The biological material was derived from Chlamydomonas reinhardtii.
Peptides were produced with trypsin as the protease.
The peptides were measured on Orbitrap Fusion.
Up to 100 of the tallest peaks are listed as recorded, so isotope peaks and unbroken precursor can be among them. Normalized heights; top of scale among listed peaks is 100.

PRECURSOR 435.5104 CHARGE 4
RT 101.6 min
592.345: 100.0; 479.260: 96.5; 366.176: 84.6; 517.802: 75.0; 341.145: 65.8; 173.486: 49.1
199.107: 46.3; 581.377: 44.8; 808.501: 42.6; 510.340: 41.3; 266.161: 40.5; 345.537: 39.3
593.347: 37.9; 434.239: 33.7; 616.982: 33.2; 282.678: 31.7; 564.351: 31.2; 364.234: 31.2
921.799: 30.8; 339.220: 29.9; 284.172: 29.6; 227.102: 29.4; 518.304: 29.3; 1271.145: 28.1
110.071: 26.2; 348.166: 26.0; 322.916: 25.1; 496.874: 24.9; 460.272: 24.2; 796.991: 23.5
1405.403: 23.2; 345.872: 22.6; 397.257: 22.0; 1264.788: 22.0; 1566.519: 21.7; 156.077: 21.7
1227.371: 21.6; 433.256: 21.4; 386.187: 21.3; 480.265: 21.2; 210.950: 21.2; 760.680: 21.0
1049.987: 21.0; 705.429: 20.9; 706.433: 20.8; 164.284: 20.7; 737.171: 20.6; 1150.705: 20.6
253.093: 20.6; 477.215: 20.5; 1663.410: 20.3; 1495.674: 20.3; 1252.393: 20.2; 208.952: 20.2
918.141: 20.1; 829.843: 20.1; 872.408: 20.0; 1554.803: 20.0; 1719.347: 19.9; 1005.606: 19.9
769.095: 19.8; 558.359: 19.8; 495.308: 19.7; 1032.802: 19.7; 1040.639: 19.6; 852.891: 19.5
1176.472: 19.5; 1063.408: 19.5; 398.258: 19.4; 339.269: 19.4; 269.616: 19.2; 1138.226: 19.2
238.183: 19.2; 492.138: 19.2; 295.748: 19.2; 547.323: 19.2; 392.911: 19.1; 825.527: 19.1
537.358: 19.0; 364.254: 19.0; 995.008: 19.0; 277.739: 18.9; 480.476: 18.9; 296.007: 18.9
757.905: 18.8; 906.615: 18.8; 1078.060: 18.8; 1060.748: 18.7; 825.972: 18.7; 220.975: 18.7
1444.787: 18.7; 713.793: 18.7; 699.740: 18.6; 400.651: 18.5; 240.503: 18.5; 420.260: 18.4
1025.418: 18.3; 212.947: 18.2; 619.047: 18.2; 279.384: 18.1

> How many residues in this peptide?
15 residues long.

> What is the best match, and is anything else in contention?
LDHLLLPENLALLHK
How sure: 99%

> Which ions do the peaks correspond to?
y2+ at 284.172, y3+ at 397.257, y4+ at 510.340, y5+ at 581.377, y7+ at 808.501, y9++ at 517.802, y9+++ at 345.537, b3+ at 366.176, b4+ at 479.260, b5+ at 592.345, b6+ at 705.429, y2-H2O+ at 266.161, y5-NH3+ at 564.351, y5-NH3++ at 282.678, y6-NH3++ at 339.220, y8-H2O++ at 460.272, b3-H2O+ at 348.166, int(PEN) at 341.145, int(HLL) at 364.234, immonium H at 110.071, y9+++ M+1 at 345.872, b4+ M+1 at 480.265, y9++ M+1 at 518.304, b5+ M+1 at 593.347

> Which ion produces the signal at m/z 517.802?
The peak at m/z 517.802 is the ion y9++, which here means the last 9 residues (PENLALLHK), charge 2+.

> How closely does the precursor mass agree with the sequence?
Error in ppm: -0.9 (calculated m/z 435.5108).

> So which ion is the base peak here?
Ion b5+ is the peak at m/z 592.345: the first 5 residues (LDHLL), charge 1+.

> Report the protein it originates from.
Adenosine kinase (CHLRE_03g204601v5, A0A2K3DZ72), residues 60 to 74.